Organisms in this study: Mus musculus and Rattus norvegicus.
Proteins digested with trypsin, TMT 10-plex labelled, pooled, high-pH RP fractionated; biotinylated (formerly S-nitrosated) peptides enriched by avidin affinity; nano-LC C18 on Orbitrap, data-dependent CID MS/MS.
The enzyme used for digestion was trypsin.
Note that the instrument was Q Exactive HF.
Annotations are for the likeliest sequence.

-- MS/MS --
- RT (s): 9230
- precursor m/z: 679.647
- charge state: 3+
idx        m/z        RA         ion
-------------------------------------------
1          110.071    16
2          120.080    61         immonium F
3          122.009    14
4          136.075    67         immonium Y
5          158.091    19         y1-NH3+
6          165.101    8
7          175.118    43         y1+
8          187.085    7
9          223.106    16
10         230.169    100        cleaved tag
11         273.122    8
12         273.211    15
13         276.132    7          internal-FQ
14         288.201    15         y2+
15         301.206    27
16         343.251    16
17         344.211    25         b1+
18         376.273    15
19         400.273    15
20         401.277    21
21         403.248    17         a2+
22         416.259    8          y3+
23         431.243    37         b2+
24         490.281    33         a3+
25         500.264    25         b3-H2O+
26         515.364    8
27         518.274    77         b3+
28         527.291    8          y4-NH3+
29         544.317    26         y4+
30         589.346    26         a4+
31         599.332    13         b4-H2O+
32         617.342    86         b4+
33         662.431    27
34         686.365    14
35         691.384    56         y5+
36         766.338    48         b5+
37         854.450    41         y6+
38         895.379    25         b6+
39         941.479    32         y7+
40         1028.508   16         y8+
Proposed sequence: [TMT6plex]-NSSVC[Methylthio]ENSSYFQQLR (very strong)
Calculated monoisotopic mass: 2035.9295 Da
Explained intensity: 80%
Bond coverage: 14 of 14
From protein: 7-methylguanosine phosphate-specific 5'-nucleotidase (Nt5c3b, Q6AYP7)